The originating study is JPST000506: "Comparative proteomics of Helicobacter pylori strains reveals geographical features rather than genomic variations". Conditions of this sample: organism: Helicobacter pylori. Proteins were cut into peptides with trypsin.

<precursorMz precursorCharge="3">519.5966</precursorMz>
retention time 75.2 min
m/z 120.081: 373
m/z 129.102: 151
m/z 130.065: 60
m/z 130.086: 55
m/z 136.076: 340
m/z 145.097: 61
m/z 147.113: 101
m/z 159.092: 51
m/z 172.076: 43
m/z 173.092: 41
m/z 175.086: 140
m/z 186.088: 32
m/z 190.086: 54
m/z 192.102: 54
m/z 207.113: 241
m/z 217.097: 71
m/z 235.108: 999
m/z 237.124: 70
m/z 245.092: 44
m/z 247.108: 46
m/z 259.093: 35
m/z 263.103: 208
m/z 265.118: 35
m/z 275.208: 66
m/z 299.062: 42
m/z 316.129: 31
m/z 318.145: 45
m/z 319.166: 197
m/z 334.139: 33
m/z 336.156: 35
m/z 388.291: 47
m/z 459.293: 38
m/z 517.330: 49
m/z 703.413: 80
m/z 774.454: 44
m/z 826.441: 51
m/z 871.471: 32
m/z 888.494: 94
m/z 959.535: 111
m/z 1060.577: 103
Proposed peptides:
- DFAYTANAWELKK - almost certain
Elemental formula: C73H105N17O21 | Mass error: +0.6 ppm | Backbone bonds with an ion: 11 of 12 | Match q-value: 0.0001 | Order not fixed by the main ion series: D1-F2
Peak assignments:
| m/z | ion |
|---|---|
| 120.08 | F immonium |
| 129.10 | y1-H2O |
| 130.09 | y1-NH3 |
| 136.08 | Y immonium |
| 145.10 | internal-TA-CO |
| 147.11 | y1 |
| 159.09 | W immonium |
| 173.09 | internal-TA |
| 186.09 | internal-AN |
| 235.11 | a2 |
| 237.12 | internal-YT-CO |
| 245.09 | b2-H2O |
| 247.11 | internal-YT-H2O |
| 263.10 | b2 |
| 265.12 | internal-YT |
| 275.21 | y2 |
| 316.13 | b3-H2O |
| 318.15 | internal-AYT-H2O |
| 334.14 | b3 |
| 336.16 | internal-AYT |
| 388.29 | y3 |
| 517.33 | y4 |
| 703.41 | y5 |
| 774.45 | y6 |
| 871.47 | y7-NH3 |
| 888.49 | y7 |
| 959.54 | y8 |
| 1060.58 | y9 |